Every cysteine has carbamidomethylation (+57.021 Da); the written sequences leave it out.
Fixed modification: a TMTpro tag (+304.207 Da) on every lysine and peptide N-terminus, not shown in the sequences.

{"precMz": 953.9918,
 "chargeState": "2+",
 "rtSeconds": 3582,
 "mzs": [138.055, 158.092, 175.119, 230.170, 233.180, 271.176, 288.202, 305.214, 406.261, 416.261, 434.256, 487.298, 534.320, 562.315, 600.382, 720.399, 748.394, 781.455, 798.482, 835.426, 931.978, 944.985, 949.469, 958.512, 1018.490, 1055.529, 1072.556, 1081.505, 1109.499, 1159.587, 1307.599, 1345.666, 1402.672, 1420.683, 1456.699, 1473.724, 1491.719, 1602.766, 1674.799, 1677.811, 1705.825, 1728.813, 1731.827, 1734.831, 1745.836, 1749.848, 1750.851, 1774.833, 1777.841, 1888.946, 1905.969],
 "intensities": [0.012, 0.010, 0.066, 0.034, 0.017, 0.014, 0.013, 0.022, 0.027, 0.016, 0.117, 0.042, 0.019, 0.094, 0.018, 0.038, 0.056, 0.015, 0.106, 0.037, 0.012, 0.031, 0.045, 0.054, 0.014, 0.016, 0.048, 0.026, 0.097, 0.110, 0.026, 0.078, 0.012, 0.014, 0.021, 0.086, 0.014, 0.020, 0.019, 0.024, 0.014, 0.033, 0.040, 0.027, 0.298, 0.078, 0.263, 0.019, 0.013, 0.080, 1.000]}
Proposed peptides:
1. EQWSNCPTIAQIR | 99%
Mods: only the fixed ones | Elemental formula: C76[13C]7H132N22[15N]2O25S | Explained intensity: 41% | Measured neutral mass: 1905.969 Da
What each peak is: 175.12 y1 | 288.20 y2 | 416.26 y3 | 487.30 y4 | 600.38 y5 | 798.48 y7 | 958.51 y8 | 1072.56 y9 | 1159.59 y10 | 1345.67 y11 | 1473.72 y12 | 434.26 b1 | 562.32 b2 | 748.39 b3 | 835.43 b4 | 949.47 b5 | 1109.50 b6 | 1307.60 b8 | 1420.68 b9 | 1491.72 b10 | 158.09 y1-17 | 271.18 y2-17 | 781.46 y7-17 | 1055.53 y9-17 | 1456.70 y12-17 | 1402.67 b9-18 | 406.26 a1 | 534.32 a2 | 720.40 a3 | 1081.51 a6 | 944.99 prec-18^2 | 305.21 tag ion

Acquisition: Organism(s): Rattus norvegicus. Conditions of this sample: material: hippocampus; time: young adult (8 weeks old at start); tmt mix: ethanol gavage and water gavage rats; fraction: 23. Proteins were digested with trypsin. Spectra were acquired on Q Exactive HF.